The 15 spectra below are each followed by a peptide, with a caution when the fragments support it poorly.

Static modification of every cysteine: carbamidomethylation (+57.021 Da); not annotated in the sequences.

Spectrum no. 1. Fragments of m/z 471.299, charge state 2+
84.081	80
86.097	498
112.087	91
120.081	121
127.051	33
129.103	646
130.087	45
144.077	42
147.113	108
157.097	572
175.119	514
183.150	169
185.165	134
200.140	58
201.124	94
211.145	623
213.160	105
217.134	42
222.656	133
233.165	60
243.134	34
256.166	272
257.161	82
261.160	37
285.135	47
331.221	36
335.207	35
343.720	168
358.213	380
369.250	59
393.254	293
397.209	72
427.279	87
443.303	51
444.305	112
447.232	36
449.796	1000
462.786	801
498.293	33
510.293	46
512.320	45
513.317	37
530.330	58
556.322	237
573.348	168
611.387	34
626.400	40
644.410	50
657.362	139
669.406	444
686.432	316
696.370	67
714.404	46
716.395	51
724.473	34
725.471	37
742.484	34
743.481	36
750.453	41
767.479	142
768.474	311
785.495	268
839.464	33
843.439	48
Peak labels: 175.119 [y1 +R], 331.221 [y2 +R], 444.305 [y3 +I], 573.348 [y4 +E], 686.432 [y5 +L], 343.720 [y5++], 785.495 [y6 +V], 393.254 [y6++], 427.279 [y3-NH3], 556.322 [y4-NH3], 669.406 [y5-NH3], 335.207 [y5-NH3++], 768.474 [y6-NH3], 512.320 [internal-LEIR], 86.097 [immonium L/I], 112.087 [immonium R-NH3], 513.317 [internal-LEIR iso1]
Best match: (ac)-IVLEIRR isolated at M+1 (high, 90%)
Elemental formula: C42H77N13O11
Explained intensity: 35%
Precursor neutral mass: 940.583 Da (M+1 peak)

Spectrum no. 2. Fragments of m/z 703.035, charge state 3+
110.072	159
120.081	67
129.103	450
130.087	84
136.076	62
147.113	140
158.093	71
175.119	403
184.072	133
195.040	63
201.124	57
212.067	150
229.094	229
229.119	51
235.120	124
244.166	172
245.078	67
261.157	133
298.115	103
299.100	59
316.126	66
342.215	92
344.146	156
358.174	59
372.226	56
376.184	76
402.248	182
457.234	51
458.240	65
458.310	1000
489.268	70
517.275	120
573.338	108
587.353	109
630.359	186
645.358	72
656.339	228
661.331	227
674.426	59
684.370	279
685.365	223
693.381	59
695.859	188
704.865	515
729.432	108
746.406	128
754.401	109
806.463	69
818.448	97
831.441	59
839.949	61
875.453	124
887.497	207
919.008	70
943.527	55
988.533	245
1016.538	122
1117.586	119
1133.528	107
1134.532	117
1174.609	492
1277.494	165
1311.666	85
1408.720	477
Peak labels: 175.119 [y1 +R], 402.248 [y3 +VQ], 517.275 [y4 +D], 630.359 [y5 +I], 729.432 [y6 +V], 887.497 [y8 +GT], 1016.538 [y9 +E], 1117.586 [y10 +T], 1174.609 [y11 +G], 1311.666 [y12 +H], 656.339 [y12++], 1408.720 [y13 +P], 704.865 [y13++], 754.401 [y14++ +V], 818.448 [y15++ +K], 158.093 [y1-NH3], 695.859 [y13-H2O++], 458.240 [b8-NH3++], 110.072 [immonium H]
Best match: (ac)-NNSLKVPHGTEGTVIDVQR isolated at M+1 (low, 60%) / (ac)-NN(deam)SLKVPHGTEGTVIDVQR (very low, 25%)
Precursor neutral mass: 2106.083 Da (M+1 peak)

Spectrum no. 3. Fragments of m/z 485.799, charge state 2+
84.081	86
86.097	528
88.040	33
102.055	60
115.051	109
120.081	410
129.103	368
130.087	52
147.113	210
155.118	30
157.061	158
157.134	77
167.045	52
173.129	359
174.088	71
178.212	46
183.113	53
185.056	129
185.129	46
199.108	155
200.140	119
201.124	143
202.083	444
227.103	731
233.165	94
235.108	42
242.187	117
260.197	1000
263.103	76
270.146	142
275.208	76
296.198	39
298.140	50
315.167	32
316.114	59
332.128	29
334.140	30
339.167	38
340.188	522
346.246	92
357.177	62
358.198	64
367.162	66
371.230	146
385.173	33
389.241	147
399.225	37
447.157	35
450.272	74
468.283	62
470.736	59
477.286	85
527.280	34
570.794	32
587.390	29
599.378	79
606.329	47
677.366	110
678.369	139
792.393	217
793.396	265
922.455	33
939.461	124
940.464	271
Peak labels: 147.113 [y1 +K], 260.197 [y2 +I], 227.103 [b2 +(ac)-SP], 340.188 [b3 +I], 468.283 [b4 +K], 129.103 [y1-H2O], 130.087 [y1-NH3], 242.187 [y2-H2O], 450.272 [b4-H2O], 102.055 [a1], 199.108 [a2], 371.230 [internal-IKE], 84.081 [immonium K-NH3], 86.097 [immonium L/I]
Best match: (ac)-SPIKELIK isolated at M+1 (low, 50%) / (ac)-SPIKLEIK isolated at M+1 (very low, 35%)
Two adjacent residues could be the other way round.
Precursor neutral mass: 969.583 Da (M+1 peak)

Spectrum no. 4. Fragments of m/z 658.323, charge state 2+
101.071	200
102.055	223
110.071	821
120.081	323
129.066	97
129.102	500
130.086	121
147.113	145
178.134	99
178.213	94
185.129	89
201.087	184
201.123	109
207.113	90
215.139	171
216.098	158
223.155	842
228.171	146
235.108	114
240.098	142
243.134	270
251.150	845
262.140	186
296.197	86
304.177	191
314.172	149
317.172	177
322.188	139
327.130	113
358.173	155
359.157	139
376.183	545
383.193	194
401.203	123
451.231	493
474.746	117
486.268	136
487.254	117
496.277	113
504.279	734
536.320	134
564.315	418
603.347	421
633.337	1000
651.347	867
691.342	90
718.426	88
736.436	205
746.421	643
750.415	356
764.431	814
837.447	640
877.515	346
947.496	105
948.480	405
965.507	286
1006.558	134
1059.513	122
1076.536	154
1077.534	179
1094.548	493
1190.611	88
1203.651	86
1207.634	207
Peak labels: 147.113 [y1 +K], 262.140 [y2 +N(deam)], 376.183 [y3 +N], 504.279 [y4 +K], 651.347 [y5 +F], 965.507 [y8 +LNS], 235.108 [b2 +SF], 129.102 [y1-H2O], 130.086 [y1-NH3], 358.173 [y3-H2O], 359.157 [y3-NH3], 486.268 [y4-H2O], 487.254 [y4-NH3], 947.496 [y8-H2O], 948.480 [y8-NH3], 474.746 [y8-NH3++], 207.113 [a2], 120.081 [immonium F]
Best match: SFDLNSFKNN(deam)K isolated at M+1 (very high, 98%)
Elemental formula: C58H87N15O20
Explained intensity: 28%
Precursor neutral mass: 1314.631 Da (M+1 peak)

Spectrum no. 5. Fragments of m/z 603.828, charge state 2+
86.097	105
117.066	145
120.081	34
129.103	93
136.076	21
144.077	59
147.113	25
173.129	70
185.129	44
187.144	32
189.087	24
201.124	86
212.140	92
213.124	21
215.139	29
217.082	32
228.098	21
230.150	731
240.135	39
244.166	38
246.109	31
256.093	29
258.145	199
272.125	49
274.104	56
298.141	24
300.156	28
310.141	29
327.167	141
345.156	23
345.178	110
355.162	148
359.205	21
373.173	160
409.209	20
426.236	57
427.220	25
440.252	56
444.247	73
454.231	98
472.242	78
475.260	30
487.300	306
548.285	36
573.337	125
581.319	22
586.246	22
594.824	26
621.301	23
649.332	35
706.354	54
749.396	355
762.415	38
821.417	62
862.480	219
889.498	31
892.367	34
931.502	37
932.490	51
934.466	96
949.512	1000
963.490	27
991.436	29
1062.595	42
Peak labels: none made
Best match: no reliable match
Precursor neutral mass: 1205.641 Da

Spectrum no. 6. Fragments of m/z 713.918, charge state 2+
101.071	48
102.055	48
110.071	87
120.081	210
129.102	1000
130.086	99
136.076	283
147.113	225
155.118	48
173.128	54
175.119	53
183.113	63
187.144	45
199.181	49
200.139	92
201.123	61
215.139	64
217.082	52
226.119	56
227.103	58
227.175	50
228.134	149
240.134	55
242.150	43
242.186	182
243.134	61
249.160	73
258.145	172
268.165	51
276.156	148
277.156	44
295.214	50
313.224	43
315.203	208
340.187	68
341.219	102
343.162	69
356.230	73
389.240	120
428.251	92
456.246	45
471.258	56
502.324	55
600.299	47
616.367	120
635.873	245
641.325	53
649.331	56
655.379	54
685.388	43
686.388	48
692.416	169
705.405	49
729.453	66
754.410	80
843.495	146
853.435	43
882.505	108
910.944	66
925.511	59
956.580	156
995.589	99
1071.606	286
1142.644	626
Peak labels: 147.113 [y1 +K], 276.156 [y2 +E], 389.240 [y3 +I], 502.324 [y4 +I], 616.367 [y5 +N], 729.453 [y6 +I], 843.495 [y7 +N], 956.580 [y8 +L], 1071.606 [y9 +D], 1142.644 [y10 +A], 635.873 [y11++ +K], 129.102 [y1-H2O], 130.086 [y1-NH3], 258.145 [y2-H2O], 341.219 [internal-LNI], 343.162 [internal-DLN], 428.251 [internal-KADL], 456.246 [internal-DLNI], 102.055 [immonium E], 277.156 [y2 iso1]
Best match: (ac)-LKADLNINIIEK isolated at M+1 (very high, 99%)
Elemental formula: C64H112N16O20
Explained intensity: 53%
Precursor neutral mass: 1425.821 Da (M+1 peak)

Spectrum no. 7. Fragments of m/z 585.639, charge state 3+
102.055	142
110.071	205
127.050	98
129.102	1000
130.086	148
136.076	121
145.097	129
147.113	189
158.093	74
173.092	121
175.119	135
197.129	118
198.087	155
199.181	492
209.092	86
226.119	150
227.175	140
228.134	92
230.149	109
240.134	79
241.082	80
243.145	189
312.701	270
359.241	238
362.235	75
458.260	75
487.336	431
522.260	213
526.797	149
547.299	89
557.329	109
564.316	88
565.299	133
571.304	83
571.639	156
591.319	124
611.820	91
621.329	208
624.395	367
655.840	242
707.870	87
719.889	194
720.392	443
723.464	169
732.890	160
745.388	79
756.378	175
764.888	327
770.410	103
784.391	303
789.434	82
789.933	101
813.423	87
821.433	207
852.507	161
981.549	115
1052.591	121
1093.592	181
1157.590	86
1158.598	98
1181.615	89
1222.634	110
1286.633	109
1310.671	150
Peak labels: 175.119 [y1 +R], 359.241 [y3 +AI], 487.336 [y4 +K], 624.395 [y5 +H], 312.701 [y5++], 723.464 [y6 +V], 362.235 [y6++], 852.507 [y7 +E], 981.549 [y8 +E], 1052.591 [y9 +A], 526.797 [y9++], 591.319 [y10++ +E], 1310.671 [y11 +E], 655.840 [y11++], 719.889 [y12++ +K], 770.410 [y13++ +T], 158.093 [y1-NH3], 102.055 [immonium E], 110.071 [immonium H], 720.392 [y12++ iso1]
Best match: (ac)-TATKEEAEEVHKAIR isolated at M+1 (high, 90%)
Elemental formula: C74H124N22O27
Explained intensity: 36%
Precursor neutral mass: 1753.895 Da (M+1 peak)

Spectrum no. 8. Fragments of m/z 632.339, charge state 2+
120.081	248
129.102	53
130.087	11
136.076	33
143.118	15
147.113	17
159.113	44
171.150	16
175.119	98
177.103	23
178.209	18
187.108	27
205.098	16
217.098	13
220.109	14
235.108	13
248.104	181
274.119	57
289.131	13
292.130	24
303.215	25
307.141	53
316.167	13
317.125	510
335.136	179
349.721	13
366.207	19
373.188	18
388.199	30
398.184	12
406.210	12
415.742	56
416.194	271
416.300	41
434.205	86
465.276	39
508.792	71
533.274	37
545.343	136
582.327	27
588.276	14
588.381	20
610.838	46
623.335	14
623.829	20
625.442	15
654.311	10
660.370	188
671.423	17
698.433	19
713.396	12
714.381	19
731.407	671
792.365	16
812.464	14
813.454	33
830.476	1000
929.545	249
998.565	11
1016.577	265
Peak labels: 175.119 [y1 +R], 303.215 [y2 +K], 416.300 [y3 +I], 545.343 [y4 +E], 660.370 [y5 +D], 731.407 [y6 +A], 366.207 [y6++], 830.476 [y7 +V], 415.742 [y7++], 929.545 [y8 +V], 465.276 [y8++], 1016.577 [y9 +S], 508.792 [y9++], 582.327 [y10++ +F], 713.396 [y6-H2O], 714.381 [y6-NH3], 812.464 [y7-H2O], 813.454 [y7-NH3], 998.565 [y9-H2O], 623.335 [prec-NH3++], 159.113 [internal-SV-CO], 187.108 [internal-SV], 217.098 [internal-FS-H2O], 235.108 [internal-FS], 120.081 [immonium F], 623.829 [prec-NH3++ iso1]
Best match: (ac)-GFSVVADEIKR isolated at M+1 (high, 90%)
Elemental formula: C56H91N15O18
Explained intensity: 64%
Precursor neutral mass: 1262.663 Da (M+1 peak)

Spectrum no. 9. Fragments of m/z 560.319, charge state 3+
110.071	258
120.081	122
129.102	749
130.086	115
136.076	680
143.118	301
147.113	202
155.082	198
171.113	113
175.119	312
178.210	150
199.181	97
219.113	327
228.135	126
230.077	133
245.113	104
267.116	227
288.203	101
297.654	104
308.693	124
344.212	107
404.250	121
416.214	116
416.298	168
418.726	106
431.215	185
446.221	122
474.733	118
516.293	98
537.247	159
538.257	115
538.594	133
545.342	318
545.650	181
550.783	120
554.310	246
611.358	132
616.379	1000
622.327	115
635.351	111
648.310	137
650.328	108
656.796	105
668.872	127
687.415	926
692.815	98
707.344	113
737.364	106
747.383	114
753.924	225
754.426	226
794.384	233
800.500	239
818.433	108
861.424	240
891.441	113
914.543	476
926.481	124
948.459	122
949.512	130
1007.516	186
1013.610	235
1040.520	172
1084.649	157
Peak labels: none made
Best match: no peptide assigned
Precursor neutral mass: 1677.935 Da

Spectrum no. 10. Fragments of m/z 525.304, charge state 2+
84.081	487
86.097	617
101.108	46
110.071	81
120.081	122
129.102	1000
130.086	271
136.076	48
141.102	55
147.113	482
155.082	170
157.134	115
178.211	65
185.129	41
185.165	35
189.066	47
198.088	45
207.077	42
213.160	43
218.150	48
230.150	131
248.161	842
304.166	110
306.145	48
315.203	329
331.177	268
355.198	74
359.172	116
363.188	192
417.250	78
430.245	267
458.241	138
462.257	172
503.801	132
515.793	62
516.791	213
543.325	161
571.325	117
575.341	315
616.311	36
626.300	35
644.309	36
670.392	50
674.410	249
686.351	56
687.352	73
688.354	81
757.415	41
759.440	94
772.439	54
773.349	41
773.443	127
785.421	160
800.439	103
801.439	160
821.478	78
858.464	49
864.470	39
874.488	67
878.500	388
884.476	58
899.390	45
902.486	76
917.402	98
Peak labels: none made
Best match: none found
Precursor neutral mass: 1048.593 Da

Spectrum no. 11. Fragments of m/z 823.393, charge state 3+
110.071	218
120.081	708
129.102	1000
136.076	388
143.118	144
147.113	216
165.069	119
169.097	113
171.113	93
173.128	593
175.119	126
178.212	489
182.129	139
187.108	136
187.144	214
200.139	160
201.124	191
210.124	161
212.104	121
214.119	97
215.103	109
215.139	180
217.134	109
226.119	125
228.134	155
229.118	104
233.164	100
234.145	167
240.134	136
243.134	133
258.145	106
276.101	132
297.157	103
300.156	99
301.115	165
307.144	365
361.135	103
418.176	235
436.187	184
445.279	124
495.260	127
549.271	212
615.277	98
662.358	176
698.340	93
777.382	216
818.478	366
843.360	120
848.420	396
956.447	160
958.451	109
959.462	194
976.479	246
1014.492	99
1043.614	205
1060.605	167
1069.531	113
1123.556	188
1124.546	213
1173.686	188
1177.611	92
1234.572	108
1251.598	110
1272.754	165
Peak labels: 147.113 [y1 +K], 307.144 [y2 +C], 436.187 [y3 +E], 549.271 [y4 +L], 662.358 [y5 +L], 777.382 [y6 +D], 848.420 [y7 +A], 976.479 [y8 +Q], 1123.556 [y9 +F], 1251.598 [y10 +Q], 215.103 [b2 +VD], 615.277 [b7], 843.360 [b9 +NN], 956.447 [b10 +L], 1069.531 [b11 +L], 129.102 [y1-H2O], 418.176 [y3-H2O], 1234.572 [y10-NH3], 187.108 [a2], 300.156 [internal-ADL], 301.115 [internal-DGGA], 120.081 [immonium F], 1124.546 [y9 iso1]
Best match: VDGGASQNNLLM(ox)QFQADLLECK isolated at M+1 (very high, 99%)
Elemental formula: C103H167N29O37S2
Explained intensity: 45%
Precursor neutral mass: 2467.157 Da (M+1 peak)

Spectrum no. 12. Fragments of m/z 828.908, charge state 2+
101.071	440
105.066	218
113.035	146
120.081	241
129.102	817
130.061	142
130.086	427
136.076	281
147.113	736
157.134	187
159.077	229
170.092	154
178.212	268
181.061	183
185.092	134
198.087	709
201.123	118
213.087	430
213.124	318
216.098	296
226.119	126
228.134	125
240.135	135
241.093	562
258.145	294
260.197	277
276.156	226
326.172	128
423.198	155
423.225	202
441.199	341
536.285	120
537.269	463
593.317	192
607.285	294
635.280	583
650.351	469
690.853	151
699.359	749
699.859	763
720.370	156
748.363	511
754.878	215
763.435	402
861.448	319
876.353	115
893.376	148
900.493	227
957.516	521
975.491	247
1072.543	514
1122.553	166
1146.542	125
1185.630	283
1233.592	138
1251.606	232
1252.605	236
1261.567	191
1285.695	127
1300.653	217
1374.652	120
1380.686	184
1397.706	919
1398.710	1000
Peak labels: 147.113 [y1 +K], 276.156 [y2 +E], 423.225 [y3 +F], 537.269 [y4 +N], 650.351 [y5 +I], 763.435 [y6 +I], 900.493 [y7 +H], 957.516 [y8 +G], 1072.543 [y9 +D], 1185.630 [y10 +L], 593.317 [y10++], 1300.653 [y11 +D], 1397.706 [y12 +P], 699.359 [y12++], 129.102 [y1-H2O], 130.086 [y1-NH3], 258.145 [y2-H2O], 1380.686 [y12-NH3], 326.172 [internal-PDL], 423.198 [internal-LDGH], 441.199 [internal-PDLD], 635.280 [internal-PDLDGH], 101.071 [immonium Q], 120.081 [immonium F], 699.859 [y12++ iso1], 1398.710 [y12 iso1]
Best match: (ac)-SQPDLDGHIINFEK isolated at M+2 (moderate, 80%) / (ac)-SQ(deam)PDLDGHIINFEK isolated at M+1 (very low, 20%)
The 1 Da shift has two readings: isotope or deamidation.
Precursor neutral mass: 1655.801 Da (M+2 peak)

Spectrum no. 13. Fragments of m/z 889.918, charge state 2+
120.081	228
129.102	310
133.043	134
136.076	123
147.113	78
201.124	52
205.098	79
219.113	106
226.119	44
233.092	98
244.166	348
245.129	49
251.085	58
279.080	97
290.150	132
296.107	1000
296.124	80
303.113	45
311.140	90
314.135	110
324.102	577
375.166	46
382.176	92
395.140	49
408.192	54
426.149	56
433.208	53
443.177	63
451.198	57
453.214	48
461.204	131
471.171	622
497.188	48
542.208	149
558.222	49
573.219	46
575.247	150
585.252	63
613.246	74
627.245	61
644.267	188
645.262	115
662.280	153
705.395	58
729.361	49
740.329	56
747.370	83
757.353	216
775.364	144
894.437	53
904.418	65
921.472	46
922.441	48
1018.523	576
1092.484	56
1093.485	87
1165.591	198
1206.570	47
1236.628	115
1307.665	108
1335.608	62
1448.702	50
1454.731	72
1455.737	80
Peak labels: 147.113 [y1 +K], 244.166 [y2 +P], 705.395 [y6], 921.472 [y8 +SE], 1018.523 [y9 +P], 1165.591 [y10 +F], 1236.628 [y11 +A], 1307.665 [y12 +A], 1454.731 [y13 +F], 324.102 [b2 +CY], 471.171 [b3 +F], 542.208 [b4 +A], 613.246 [b5 +A], 129.102 [y1-H2O], 133.043 [a1], 296.107 [a2], 443.177 [a3], 585.252 [a5], 201.124 [internal-SI], 219.113 [internal-FA], 245.129 [internal-FP], 290.150 [internal-FAA], 296.124 [internal-PSE-H2O], 311.140 [internal-YF], 314.135 [internal-PSE], 382.176 [internal-YFA], 453.214 [internal-YFAA], 461.204 [internal-FPSE], 575.247 [internal-PSEFN], 662.280 [internal-PSEFNS], 120.081 [immonium F], 136.076 [immonium Y], 1455.737 [y13 iso1]
Best match: CYFAAFPSEFNSIPK isolated at M+1 (very high, 99%)
Elemental formula: C84H116N18O23S
Explained intensity: 73%
Precursor neutral mass: 1777.821 Da (M+1 peak)

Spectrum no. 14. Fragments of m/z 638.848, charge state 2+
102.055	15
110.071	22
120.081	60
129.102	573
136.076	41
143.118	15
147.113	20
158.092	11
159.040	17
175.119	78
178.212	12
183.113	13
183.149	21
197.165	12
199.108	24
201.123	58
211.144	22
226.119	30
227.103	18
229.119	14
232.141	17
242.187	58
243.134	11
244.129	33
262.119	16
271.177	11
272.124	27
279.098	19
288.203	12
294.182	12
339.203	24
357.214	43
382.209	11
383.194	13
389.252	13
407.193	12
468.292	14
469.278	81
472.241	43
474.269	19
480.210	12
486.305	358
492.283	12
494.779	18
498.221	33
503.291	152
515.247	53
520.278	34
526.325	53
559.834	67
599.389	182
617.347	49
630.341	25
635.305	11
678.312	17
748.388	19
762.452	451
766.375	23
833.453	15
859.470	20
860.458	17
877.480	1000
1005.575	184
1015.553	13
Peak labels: 175.119 [y1 +R], 288.203 [y2 +L], 389.252 [y3 +T], 486.305 [y4 +P], 599.389 [y5 +L], 762.452 [y6 +Y], 877.480 [y7 +D], 1005.575 [y8 +K], 503.291 [y8++], 559.834 [y9++ +L], 158.092 [y1-NH3], 271.177 [y2-NH3], 468.292 [y4-H2O], 469.278 [y4-NH3], 859.470 [y7-H2O], 860.458 [y7-NH3], 494.779 [y8-NH3++], 243.134 [a2], 183.149 [internal-LP-CO], 199.108 [internal-PT], 211.144 [internal-LP], 242.187 [internal-LK], 244.129 [internal-KD], 279.098 [internal-DY], 357.214 [internal-LKD], 407.193 [internal-KDY], 520.278 [internal-LKDY], 136.076 [immonium Y]
Best match: (ac)-DLKDYLPTLR isolated at M+1 (very high, 99%)
Elemental formula: C58H94N14O18
Explained intensity: 68%
Precursor neutral mass: 1275.681 Da (M+1 peak)

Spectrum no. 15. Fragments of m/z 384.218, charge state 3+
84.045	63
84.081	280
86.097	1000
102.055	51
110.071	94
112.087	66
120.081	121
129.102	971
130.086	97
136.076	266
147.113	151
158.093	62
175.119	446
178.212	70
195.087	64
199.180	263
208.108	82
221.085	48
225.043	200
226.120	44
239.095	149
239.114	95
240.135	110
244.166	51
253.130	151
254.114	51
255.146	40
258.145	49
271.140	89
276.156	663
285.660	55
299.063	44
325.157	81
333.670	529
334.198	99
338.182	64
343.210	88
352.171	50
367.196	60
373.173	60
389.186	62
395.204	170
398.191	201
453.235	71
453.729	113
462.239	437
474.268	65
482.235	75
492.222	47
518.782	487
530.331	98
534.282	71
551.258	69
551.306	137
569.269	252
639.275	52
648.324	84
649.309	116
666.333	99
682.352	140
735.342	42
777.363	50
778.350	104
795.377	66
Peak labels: 175.119 [y1 +R], 551.306 [y4 +GYR], 276.156 [y4++], 666.333 [y5 +N(deam)], 333.670 [y5++], 795.377 [y6 +E], 398.191 [y6++], 462.239 [y7++ +K], 518.782 [y8++ +L], 158.093 [y1-NH3], 534.282 [y4-NH3], 649.309 [y5-NH3], 325.157 [y5-NH3++], 777.363 [y6-H2O], 778.350 [y6-NH3], 389.186 [y6-H2O++], 453.235 [y7-H2O++], 453.729 [y7-NH3++], 199.180 [a2], 240.135 [internal-KE-H2O], 258.145 [internal-KE], 373.173 [internal-KEN(deam)], 492.222 [internal-N(deam)GYR], 84.045 [immonium E-H2O], 84.081 [immonium K-NH3], 86.097 [immonium L/I], 102.055 [immonium E], 112.087 [immonium R-NH3], 136.076 [immonium Y]
Best match: ILKEN(deam)GYRR isolated at M+1 (very high, 99%)
Elemental formula: C50H84N16O15
Explained intensity: 60%
Precursor neutral mass: 1149.632 Da (M+1 peak)

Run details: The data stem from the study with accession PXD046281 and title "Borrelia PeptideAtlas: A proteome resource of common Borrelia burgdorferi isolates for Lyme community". Source species: Borreliella burgdorferi. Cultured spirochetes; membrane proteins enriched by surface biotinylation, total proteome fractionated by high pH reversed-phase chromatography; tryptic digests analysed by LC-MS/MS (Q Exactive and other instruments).